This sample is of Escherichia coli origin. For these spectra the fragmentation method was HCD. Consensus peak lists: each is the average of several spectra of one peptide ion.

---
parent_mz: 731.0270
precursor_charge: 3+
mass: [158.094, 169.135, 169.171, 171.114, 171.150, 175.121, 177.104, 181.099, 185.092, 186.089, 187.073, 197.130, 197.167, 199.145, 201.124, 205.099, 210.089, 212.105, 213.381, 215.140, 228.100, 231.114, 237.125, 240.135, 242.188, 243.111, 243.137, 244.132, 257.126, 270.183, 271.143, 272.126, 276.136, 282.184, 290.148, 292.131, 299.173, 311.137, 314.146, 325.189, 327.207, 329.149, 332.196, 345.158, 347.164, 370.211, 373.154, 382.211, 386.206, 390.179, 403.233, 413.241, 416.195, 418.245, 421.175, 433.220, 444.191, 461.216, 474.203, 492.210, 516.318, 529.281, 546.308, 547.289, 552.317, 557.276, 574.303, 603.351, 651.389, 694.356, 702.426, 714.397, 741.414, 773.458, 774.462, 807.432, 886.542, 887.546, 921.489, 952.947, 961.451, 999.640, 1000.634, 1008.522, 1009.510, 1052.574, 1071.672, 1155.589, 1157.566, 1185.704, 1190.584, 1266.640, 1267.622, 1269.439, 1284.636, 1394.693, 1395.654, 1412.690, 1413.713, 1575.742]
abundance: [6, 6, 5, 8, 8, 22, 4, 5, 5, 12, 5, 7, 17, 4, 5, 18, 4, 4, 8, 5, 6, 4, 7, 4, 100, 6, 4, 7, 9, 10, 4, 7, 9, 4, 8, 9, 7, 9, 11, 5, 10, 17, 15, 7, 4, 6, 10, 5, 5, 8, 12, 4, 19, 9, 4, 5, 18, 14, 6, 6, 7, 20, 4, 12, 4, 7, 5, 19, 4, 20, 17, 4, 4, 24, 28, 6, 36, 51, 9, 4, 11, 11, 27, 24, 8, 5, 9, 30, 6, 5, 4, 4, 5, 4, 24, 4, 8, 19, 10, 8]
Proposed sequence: [+57.0215]-VIGSTTYQEFSNIFEKDR (prob. 99%)
Modified residues: carbamidomethylation on the N-terminus
Matched intensity: 38%
Bond coverage: 14 of 17
Order taken from the database: V1-I2, S4-T6
Peak identities: y1-NH3 (158.094) | y1 (175.121) | a2 (242.188) | b2 (270.183) | y2 (290.148) | b3 (327.207) | int(GSTT) (347.164) | y3 (418.245) | int(YQE) (421.175) | int(QEFS) (492.210) | y4-H2O (529.281) | y4 (547.289) | y5 (694.356) | y6 (807.432) | y7 (921.489) | y16-NH3^2 (952.947) | y16^2 (961.451) | y8 (1008.522) | y8+i (1009.510) | y9 (1155.589) | y10-H2O (1266.640) | y10-NH3 (1267.622) | y10 (1284.636) | y11-H2O (1394.693) | y11-NH3 (1395.654) | y11 (1412.690) | y11+i (1413.713) | y12 (1575.742)